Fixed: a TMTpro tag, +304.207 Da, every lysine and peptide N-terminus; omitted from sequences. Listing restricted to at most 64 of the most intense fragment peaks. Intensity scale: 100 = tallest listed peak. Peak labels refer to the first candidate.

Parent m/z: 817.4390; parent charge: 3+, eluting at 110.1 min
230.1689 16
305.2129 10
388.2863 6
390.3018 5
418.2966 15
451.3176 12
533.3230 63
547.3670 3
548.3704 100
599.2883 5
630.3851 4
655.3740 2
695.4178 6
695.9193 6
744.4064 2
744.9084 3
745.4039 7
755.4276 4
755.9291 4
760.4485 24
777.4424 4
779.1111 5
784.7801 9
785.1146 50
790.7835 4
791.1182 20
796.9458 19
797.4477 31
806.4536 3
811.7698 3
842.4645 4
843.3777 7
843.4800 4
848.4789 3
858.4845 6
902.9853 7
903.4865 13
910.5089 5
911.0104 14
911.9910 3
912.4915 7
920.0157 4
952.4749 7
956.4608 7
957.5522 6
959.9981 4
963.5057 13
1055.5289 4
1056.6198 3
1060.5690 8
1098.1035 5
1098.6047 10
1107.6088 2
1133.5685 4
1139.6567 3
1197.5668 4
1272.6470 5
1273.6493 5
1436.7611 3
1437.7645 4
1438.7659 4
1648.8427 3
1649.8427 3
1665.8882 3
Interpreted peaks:
| m/z | ion |
|---|---|
| 451.3176 | y1 +K |
| 548.3704 | y2 +P |
| 760.4485 | y4 +PD |
| 744.4064 | y8++ |
| 418.2966 | b1 +L |
| 533.3230 | b2 +D |
| 777.4424 | b4 +PF |
| 848.4789 | b5 +A |
| 963.5057 | b6 +D |
| 755.4276 | b9++ +GGK |
| 843.4800 | y5-H3PO4 |
| 695.4178 | y8-H3PO4++ |
| 910.5089 | y12-H3PO4++ |
| 796.9458 | b10-H3PO4++ |
| 902.9853 | b12-H3PO4++ |
| 390.3018 | a1 |
| 784.7801 | parent-H3PO4+++ |
| 811.7698 | parent-NH3+++ |
| 305.2129 | tag ion |
| 695.9193 | y8-H3PO4++ M+1 |
| 744.9084 | y8++ M+1 |
| 755.9291 | b9++ M+1 |
| 797.4477 | b10-H3PO4++ M+1 |
| 903.4865 | b12-H3PO4++ M+1 |
Assignment: LDPFADGGKT[Phospho]PDPK
Confidence in the match: high, 99%
Modified residues: phosphorylation on T10; Formula: C89[13C]21H176N19[15N]6O34P; Cleavages seen: 9 of 13; Precursor neutral mass: 2449.295 Da

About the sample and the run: The sample: fraction: 5. The protease here was trypsin. Spectra were acquired by HCD fragmentation.